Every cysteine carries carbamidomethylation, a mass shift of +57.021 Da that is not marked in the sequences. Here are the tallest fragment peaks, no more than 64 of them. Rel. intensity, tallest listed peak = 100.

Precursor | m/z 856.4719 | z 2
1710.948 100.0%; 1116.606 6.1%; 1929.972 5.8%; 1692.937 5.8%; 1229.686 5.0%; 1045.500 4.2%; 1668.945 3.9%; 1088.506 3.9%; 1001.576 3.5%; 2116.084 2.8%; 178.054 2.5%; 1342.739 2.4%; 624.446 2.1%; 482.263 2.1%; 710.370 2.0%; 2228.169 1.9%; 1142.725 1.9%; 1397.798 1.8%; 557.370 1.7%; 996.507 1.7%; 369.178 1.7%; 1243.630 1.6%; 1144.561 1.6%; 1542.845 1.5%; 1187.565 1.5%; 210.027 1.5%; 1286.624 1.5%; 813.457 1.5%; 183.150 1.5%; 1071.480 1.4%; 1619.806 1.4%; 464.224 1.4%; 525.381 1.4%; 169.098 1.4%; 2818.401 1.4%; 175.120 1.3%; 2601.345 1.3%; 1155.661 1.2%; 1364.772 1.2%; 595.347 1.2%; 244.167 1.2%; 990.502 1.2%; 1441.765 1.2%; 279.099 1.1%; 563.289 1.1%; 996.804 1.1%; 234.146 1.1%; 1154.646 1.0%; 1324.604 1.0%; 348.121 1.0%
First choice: KVVVVVPNEEDWKK[Carbamyl]
Confidence: 40%
Observed mass: 1710.929 Da
Peak annotations:
525.381 b5
624.446 b6
1071.480 y8-NH3
1088.506 y8
1187.565 y9
1286.624 y10

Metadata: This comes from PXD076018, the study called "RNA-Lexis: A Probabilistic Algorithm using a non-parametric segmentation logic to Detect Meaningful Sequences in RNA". The sample was taken from Homo sapiens. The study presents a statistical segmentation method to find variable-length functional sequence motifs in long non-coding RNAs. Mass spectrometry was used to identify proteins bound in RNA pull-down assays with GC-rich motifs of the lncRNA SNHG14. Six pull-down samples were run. Digestion was done with trypsin. Tandem mass spectra were obtained on Orbitrap Exploris 480. Fragments with a clear isotope pattern were recalculated as singly charged ions.